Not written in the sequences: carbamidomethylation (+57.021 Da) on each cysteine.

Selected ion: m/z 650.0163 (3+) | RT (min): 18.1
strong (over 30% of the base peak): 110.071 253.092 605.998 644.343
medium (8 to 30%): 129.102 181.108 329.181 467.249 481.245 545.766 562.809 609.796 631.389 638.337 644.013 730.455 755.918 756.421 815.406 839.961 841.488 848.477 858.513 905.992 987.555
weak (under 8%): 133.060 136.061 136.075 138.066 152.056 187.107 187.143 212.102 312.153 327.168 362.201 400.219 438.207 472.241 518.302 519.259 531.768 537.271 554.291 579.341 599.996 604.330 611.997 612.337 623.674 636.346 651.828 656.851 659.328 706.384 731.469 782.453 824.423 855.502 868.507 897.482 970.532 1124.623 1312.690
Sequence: HDGKVVSTHEQVLRTKN
Match confidence: very strong
Molecular formula: C82H138N28O27
Explained intensity: 72%
Cleavages seen: 13 of 16
Protein: Keratin, type I cytoskeletal 14 (KRT14, P02533)
Protein's organism: Homo sapiens
Measured neutral mass: 1947.027 Da
Stretches of unproven order: G3-K4, S7-T8, T15-K16
Assigned peaks: 110.071 (immonium H); 133.060 (y1); 187.107 (int VS); 253.092 (b2); 362.201 (y3); 400.219 (int DGKV); 438.207 (b4); 472.241 (b9-18^2); 481.245 (b9^2); 518.302 (y4); 537.271 (b5); 545.766 (b10^2); 554.291 (y9-17^2); 562.809 (y9^2); 604.330 (y10-18^2); 609.796 (b11^2); 631.389 (y5); 636.346 (b6); 644.013 (precursor-18^3); 644.343 (precursor-17^3); 656.851 (y11^2); 659.328 (b12^2); 706.384 (y12^2); 730.455 (y6); 755.918 (y13^2); 756.421 (y13^2 isotope); 824.423 (b8); 839.961 (y15-17^2); 841.488 (y7-17); 848.477 (y15^2); 858.513 (y7); 897.482 (y16-17^2); 905.992 (y16^2); 970.532 (y8-17); 987.555 (y8); 1124.623 (y9); 1312.690 (y11)

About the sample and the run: Organism: Homo sapiens. MS/MS fragmentation: HCD.